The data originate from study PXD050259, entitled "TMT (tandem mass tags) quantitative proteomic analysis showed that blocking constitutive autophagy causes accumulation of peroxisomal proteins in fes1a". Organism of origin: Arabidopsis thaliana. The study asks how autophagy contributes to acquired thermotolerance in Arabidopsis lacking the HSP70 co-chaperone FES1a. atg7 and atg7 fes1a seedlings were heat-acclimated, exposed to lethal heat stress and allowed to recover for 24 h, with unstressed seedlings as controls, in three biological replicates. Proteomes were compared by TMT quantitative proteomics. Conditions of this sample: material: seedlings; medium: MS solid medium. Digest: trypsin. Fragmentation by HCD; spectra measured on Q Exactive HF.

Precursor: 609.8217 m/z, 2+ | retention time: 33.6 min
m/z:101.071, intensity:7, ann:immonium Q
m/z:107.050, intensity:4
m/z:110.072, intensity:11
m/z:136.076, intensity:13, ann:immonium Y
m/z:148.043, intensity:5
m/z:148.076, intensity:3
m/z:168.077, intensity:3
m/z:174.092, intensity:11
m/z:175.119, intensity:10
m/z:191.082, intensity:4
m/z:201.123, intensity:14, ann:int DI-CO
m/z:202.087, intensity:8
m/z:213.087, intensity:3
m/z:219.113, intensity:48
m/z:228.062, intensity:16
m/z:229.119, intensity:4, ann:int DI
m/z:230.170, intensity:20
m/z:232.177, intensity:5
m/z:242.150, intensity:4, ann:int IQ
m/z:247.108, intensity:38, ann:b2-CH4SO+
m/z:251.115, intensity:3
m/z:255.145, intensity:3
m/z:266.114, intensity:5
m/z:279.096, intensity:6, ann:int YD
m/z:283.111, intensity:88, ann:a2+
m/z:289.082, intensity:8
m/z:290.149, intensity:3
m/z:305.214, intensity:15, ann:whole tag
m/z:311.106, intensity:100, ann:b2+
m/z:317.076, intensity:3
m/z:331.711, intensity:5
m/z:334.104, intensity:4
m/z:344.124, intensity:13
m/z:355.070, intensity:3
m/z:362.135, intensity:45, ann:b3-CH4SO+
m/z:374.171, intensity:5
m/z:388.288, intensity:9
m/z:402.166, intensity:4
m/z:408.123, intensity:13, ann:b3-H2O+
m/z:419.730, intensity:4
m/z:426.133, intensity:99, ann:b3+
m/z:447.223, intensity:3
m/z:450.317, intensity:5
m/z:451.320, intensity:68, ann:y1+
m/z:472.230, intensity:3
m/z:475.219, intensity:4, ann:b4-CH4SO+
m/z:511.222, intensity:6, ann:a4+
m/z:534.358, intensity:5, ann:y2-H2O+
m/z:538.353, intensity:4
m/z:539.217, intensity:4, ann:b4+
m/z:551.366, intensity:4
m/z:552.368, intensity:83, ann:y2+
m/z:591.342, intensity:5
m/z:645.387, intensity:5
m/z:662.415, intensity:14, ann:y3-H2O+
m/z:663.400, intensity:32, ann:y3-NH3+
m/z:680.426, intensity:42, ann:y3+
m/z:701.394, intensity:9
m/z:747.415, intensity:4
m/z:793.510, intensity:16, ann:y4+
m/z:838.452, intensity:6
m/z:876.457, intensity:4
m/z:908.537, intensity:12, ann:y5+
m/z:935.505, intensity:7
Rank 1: M[Oxidation]YDIQTK[TMTpro]
Assignment confidence: 99%
Intensity explained: 72%
Bonds covered: 5 of 6
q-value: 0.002